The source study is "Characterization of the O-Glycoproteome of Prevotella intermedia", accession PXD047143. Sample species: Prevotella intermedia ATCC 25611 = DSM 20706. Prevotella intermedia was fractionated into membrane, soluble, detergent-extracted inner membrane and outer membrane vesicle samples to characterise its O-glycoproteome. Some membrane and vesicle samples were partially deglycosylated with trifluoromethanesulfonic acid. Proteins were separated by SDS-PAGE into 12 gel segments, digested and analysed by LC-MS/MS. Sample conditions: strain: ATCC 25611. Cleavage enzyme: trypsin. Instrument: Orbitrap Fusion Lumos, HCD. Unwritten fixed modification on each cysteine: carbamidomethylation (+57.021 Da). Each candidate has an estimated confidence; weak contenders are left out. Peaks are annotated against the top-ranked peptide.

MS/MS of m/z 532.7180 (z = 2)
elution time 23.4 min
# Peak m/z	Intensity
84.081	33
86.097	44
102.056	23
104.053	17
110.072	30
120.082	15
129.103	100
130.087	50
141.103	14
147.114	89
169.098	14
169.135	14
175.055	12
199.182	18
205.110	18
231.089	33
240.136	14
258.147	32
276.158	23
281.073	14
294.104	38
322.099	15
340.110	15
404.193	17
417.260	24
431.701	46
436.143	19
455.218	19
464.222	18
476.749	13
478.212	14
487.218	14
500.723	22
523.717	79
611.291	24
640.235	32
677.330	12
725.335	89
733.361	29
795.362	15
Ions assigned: {"84.081": "K-NH3 immonium", "102.056": "E immonium", "104.053": "M immonium", "110.072": "H immonium", "120.082": "F immonium", "129.103": "y1-H2O+", "130.087": "y1-NH3+", "147.114": "y1+", "175.055": "a1+", "258.147": "y2-H2O+", "276.158": "y2+", "322.099": "b2-H2O+", "340.110": "b2+", "431.701": "y7++", "436.143": "b3-H2O+", "464.222": "y4+", "523.717": "precursor-H2O++", "611.291": "y5+", "640.235": "b5-H2O+", "725.335": "y6+"}
Rank 1: (+42.01)-CHNFGMEK, 90%
PTMs: acetylation on the N-terminus
Theoretical neutral mass: 1063.4215 Da
Matched intensity: 65%
Cleavages seen: 6 of 7
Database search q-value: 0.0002
Precursor neutral mass: 1063.421 Da
Order not shown by the fragments: G5-M6